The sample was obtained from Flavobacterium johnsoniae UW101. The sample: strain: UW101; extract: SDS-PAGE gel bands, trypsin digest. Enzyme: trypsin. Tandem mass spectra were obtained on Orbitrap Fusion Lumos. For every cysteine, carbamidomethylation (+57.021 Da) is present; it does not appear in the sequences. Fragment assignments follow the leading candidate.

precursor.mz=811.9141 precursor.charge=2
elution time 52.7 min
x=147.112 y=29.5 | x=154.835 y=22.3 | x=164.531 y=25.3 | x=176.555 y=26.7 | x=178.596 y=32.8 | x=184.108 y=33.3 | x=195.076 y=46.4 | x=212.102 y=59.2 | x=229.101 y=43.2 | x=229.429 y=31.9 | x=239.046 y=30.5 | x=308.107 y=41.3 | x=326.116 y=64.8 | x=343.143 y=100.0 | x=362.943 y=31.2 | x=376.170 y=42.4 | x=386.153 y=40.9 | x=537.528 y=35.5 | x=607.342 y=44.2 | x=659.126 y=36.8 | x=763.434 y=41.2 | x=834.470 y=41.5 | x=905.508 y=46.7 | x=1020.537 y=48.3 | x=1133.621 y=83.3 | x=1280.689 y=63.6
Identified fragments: 147.112 (y1) | 607.342 (y5) | 763.434 (y7) | 834.470 (y8) | 905.508 (y9) | 1020.537 (y10) | 1133.621 (y11) | 1280.689 (y12) | 212.102 (b2) | 343.143 (b3) | 195.076 (b2-NH3) | 326.116 (b3-NH3) | 184.108 (a2) | 229.101 (int. PM) | 376.170 (int. PMF)
Leading candidate: NPMFLN[+0.9840]AAGVFDVVK
Reliability: 0.99
Other contenders: nothing close
Molecular formula: C75H115N17O21S
Calculated monoisotopic mass: 1621.8174 Da
Matched intensity: 69%
Protein's organism: Flavobacterium johnsoniae
Neutral mass: 1621.814 Da
Order not fixed by the main ion series: N1-P2, G9-V10, F11-V14